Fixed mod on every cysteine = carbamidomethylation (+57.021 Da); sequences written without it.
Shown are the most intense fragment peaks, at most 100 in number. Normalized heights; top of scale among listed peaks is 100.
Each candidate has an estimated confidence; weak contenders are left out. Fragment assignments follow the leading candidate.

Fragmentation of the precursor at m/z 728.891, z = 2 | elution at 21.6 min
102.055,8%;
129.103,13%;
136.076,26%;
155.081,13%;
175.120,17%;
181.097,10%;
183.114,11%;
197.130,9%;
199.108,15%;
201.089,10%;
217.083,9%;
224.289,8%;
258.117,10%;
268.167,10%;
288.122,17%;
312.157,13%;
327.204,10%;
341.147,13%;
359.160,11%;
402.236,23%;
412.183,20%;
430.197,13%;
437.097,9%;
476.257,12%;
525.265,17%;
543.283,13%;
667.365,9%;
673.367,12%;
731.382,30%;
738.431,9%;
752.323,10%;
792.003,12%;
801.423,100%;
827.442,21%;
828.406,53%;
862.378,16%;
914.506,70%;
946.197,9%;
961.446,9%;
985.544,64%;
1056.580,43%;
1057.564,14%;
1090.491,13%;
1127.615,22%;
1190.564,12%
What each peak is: 175.120 [y1 +R], 673.367 [y5], 801.423 [y7 +AG], 914.506 [y8 +L], 985.544 [y9 +A], 1056.580 [y10 +A], 1127.615 [y11 +A], 543.283 [b6], 183.114 [b2-H2O], 312.157 [b3-H2O], 525.265 [b6-H2O], 201.089 [internal EA], 217.083 [internal SE], 327.204 [internal AAAL], 359.160 [internal SEAA], 102.055 [imm E]
Peptide call: LSEAAALAGLQEQR (very strong)
Formula: C61H105N19O22
Monoisotopic mass: 1455.7682 Da
Bonds covered: 7 of 13
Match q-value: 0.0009
Protein: ATP-dependent RNA helicase DHX58 (DHX58, Q96C10)
Residues: 265-278
Species: Homo sapiens
Stretches of unproven order: L1-E3, A8-G9, L10-Q13

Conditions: The sample was obtained from Homo sapiens. Experimental condition: strain: HepG2; material: cell lysate; extract: biotinylated RNA probe streptavidin pull-down; fraction: gel band 04. Enzyme used for proteolysis: trypsin. Recorded on Orbitrap Fusion Lumos.